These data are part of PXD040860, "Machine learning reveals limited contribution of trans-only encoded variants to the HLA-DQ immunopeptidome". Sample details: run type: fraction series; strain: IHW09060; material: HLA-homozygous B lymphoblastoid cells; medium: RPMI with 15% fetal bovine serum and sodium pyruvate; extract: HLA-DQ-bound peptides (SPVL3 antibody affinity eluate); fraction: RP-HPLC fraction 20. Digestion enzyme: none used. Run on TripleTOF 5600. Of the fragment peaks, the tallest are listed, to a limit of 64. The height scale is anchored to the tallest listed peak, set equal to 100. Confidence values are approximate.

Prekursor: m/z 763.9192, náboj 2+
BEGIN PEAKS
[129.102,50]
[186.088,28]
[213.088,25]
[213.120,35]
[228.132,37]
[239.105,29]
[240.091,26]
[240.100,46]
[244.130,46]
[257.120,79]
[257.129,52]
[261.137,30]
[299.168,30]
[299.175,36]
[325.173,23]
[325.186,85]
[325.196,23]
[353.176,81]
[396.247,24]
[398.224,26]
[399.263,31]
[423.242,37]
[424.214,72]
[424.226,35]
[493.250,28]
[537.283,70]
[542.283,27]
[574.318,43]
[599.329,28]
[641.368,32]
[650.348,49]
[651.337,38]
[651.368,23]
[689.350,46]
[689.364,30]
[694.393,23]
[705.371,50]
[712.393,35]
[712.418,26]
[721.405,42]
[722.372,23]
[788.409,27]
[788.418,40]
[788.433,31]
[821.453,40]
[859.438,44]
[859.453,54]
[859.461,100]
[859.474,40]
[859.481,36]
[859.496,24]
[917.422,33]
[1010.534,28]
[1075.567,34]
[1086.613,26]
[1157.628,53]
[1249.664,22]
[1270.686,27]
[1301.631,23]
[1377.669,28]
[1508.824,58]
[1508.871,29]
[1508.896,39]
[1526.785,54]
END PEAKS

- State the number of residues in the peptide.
  A total of 15 residues.

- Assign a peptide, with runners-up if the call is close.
  QGALANIAVDKANLE (0.99)

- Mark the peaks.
  b4-NH3 at 353.176, b3 at 257.120, b5-NH3 at 424.214, b6-H2O at 537.283, y8 at 859.453, y11 at 1157.628, b7-H2O at 650.348, y6 at 689.350, b3-NH3 at 240.100, y5 at 574.318, b8-H2O at 721.405, y7 at 788.418, b9-NH3 at 821.453, b7-NH3 at 651.337, b5-H2O at 423.242, int. LAN at 299.175, y2 at 261.137, b3-H2O at 239.105, b2 at 186.088, y12 at 1270.686, y10 at 1086.613, b8-NH3 at 722.372, b13-NH3 at 1249.664

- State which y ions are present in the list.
  y2, y5, y6, y7, y8, y10, y11 and y12.

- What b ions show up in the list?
  b2 and b3.